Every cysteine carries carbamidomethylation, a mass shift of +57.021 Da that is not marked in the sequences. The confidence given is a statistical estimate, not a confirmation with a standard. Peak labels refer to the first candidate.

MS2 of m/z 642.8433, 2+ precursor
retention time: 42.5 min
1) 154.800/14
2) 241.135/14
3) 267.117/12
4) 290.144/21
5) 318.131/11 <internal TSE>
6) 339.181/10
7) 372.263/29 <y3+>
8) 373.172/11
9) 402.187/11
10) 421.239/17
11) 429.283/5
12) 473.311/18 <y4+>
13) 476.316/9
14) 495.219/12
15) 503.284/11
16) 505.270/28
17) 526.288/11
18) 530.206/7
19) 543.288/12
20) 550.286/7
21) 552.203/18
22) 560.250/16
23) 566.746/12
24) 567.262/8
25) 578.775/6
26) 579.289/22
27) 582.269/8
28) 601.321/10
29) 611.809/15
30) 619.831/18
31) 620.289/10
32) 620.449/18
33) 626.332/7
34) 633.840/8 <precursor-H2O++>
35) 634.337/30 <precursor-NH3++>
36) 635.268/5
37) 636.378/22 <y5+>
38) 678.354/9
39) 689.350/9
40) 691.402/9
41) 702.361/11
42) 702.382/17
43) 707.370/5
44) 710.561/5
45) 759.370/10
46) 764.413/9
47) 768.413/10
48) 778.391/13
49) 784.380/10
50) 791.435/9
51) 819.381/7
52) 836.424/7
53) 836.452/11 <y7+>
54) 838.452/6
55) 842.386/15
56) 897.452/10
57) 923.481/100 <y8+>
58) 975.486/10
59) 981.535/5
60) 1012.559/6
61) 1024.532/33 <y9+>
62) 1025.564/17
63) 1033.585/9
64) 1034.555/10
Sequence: FLTSEAYTPKK
Estimated confidence: 0.99
Other candidates: none
Chemical formula: C60H93N13O18 | Theoretical neutral mass: 1283.6762 Da | Explained intensity: 30% | Bonds covered: 6 of 10 | Protein match: Translocation protein sec62 (sec62, O13787) | Species: Schizosaccharomyces pombe

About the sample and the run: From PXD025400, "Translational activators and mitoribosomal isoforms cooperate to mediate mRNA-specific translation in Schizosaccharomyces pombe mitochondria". The material is from Schizosaccharomyces pombe 927. Enzyme: trypsin. Data were collected on timsTOF Pro.